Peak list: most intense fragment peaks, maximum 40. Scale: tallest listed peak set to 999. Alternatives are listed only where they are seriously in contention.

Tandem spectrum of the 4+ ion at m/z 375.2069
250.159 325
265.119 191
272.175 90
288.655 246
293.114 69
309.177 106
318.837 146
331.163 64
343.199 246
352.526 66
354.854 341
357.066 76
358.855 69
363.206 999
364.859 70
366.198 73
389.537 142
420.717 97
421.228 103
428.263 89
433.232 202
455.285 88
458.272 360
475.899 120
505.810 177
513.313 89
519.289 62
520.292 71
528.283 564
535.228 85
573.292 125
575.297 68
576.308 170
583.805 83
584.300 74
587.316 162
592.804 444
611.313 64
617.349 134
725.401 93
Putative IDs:
#1 TVIESKDPEARPR	high
Monoisotopic mass: 1496.7947 Da; Intensity explained: 45%; Protein match: DNA-directed RNA polymerase subunit beta' (rpoC, Q1D7U2)
Fragment matches: y6++ = 363.206 | y9++ = 528.283 | y10++ = 592.804 | y4++ = 250.159 | y11+++ = 433.232 | y7++ = 420.717 | y6 = 725.401 | y2 = 272.175 | y10-H2O++ = 583.805 | y10-NH3++ = 584.300 | y9+++ = 352.526 | int SKD = 331.163

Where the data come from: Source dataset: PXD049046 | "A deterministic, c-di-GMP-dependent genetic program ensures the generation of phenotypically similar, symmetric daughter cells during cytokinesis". Source organism: Myxococcus xanthus. Recorded for this sample: material: cells; treatment: biotin 100 µM and cephalexin 35 µg/ml; time: 4 h; medium: 1% CTT liquid medium; extract: streptavidin enrichment of biotinylated proteins, on-bead tryptic digest. Proteolysis: trypsin. The instrument was Orbitrap Exploris 480, and the fragmentation method was HCD.